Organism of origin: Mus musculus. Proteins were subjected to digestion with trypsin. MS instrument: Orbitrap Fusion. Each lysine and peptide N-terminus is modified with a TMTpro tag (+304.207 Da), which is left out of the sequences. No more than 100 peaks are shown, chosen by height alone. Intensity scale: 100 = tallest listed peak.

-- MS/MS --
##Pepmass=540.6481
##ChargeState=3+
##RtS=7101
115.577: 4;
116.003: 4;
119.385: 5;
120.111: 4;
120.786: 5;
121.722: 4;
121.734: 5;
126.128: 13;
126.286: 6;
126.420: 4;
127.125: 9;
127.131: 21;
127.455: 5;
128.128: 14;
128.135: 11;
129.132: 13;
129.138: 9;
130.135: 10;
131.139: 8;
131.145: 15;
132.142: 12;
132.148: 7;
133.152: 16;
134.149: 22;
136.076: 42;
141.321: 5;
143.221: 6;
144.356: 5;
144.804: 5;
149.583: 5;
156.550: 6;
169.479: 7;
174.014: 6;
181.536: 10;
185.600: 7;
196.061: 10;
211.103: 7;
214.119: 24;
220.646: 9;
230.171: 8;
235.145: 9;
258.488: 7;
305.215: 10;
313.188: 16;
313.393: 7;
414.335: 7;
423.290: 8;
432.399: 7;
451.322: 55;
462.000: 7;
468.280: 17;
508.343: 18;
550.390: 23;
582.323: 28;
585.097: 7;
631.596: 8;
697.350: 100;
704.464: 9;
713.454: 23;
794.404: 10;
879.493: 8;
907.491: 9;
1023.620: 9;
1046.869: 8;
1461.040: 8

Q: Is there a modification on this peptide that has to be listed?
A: None.

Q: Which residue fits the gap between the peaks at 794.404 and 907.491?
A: The interval measures 113.087 and matches leucine or isoleucine (L/I), residue mass 113.084.

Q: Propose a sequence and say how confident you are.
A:
1) YNDPIYVK: 99%

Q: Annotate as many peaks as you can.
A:
reporter 126.128
reporter 127.125
reporter 127.131
reporter 128.128
reporter 128.135
reporter 129.132
reporter 129.138
reporter 130.135
reporter 131.139
reporter 131.145
reporter 132.142
reporter 132.148
reporter 133.152
reporter 134.149
imm(Y) 136.076
whole tag 305.215
y1 451.322
b1 468.280
y2 550.390
b2 582.323
b3 697.350
y3 713.454
b4 794.404
a5 879.493
b5 907.491

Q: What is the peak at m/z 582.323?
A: The peak at m/z 582.323 is assigned to b2, which represents the first 2 residues (YN), charge 1+.

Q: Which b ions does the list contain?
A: b1, b2, b3, b4 and b5.

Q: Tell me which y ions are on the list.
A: y1, y2 and y3.